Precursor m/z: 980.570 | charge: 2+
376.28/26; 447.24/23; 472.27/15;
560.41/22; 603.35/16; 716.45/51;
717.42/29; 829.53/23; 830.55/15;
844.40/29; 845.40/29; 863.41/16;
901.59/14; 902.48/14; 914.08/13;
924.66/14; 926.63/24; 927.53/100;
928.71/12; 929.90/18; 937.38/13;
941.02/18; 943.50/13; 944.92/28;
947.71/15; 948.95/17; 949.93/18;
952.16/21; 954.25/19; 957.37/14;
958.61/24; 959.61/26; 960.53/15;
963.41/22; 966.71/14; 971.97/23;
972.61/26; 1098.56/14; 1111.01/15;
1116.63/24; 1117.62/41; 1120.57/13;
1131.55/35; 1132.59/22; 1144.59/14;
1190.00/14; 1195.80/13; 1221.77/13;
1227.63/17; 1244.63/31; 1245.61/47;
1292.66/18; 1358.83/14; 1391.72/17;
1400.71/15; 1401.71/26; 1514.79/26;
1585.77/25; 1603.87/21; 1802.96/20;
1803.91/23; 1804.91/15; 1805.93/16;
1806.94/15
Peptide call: [TMT6plex]-QNMLQGTEIGVLAK[TMT6plex]
Probability: 99%
Mods: a TMT 6/10/11-plex tag on the N-terminus and a TMT 6/10/11-plex tag on K14
Theoretical neutral mass: 1959.1229 Da
Intensity explained: 31%
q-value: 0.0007
Protein match: GTP:AMP phosphotransferase AK3, mitochondrial (Ak3, Q9WTP7)
Species: Mus musculus
Identified fragments: 376.28 y1, 447.24 y2, 560.41 y3, 716.45 y5, 829.53 y6, 958.61 y7, 1116.63 y9, 472.27 b2, 603.35 b3, 844.40 b5, 901.59 b6, 1131.55 b8, 1400.71 b11, 1227.63 b9-NH3, 1244.63 y10 or b9, 717.42 y5 M+1, 830.55 y6 M+1, 1132.59 b8 M+1

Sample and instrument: Material from Mus musculus was analysed. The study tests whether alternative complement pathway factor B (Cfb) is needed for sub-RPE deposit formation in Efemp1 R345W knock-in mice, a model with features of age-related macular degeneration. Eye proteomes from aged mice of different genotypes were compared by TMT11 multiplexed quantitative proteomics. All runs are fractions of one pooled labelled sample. Protease: trypsin. Note that the data were acquired on Orbitrap Fusion Lumos with CID fragmentation. Low-resolution MS/MS; allow 0.5 m/z on fragment masses.